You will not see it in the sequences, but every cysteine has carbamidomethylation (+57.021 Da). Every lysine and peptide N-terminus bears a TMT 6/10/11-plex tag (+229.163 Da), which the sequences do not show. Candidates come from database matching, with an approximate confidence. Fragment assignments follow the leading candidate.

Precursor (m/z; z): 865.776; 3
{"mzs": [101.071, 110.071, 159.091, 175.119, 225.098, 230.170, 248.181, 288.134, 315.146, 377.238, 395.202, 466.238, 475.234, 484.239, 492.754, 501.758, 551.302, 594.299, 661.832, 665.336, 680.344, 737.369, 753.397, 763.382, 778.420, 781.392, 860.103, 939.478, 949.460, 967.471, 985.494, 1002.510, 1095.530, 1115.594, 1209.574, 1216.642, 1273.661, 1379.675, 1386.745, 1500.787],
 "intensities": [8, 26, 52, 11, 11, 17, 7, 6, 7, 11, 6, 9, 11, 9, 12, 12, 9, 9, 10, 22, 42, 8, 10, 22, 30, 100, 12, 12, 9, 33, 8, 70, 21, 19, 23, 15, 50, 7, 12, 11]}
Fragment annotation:
175.119  y1 +R
395.202  y3 +GY
466.238  y4 +A
594.299  y5 +Q
665.336  y6 +A
778.420  y7 +L
1002.510  y9 +HS
501.758  y9++
1115.594  y10 +L
1216.642  y11 +T
1273.661  y12 +G
1386.745  y13 +L
1500.787  y14 +N
377.238  b1 +F
551.302  b3 +SS
680.344  b4 +E
781.392  b5 +T
967.471  b6 +W
1095.530  b7 +Q
1209.574  b8 +N
1379.675  b10 +LG
492.754  y9-H2O++
763.382  b5-H2O
949.460  b6-H2O
753.397  a5
939.478  a6
860.103  p-NH3+++
225.098  internal-HS
288.134  internal-TW
315.146  internal-WQ
101.071  immonium Q
110.071  immonium H
159.091  immonium W
230.170  whole tag
Sequence: FSSETWQNLGTLHSLAQAGYR
Reliability: confident
Formula: C113[13C]4H176N31[15N]O35
Bond coverage: 17 of 20
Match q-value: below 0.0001
Source protein: Putative protein-lysine deacylase ABHD14B (ABHD14B, A0ABI8A1N4)
Species: Felis catus
Neutral mass: 2594.306 Da

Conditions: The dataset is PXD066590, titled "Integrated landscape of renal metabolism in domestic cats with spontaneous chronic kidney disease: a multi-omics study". Sample source (organism): Felis catus. Recorded for this sample: material: kidney medulla. Cleaved with trypsin. The experiment used Orbitrap Fusion Lumos as its mass spectrometer.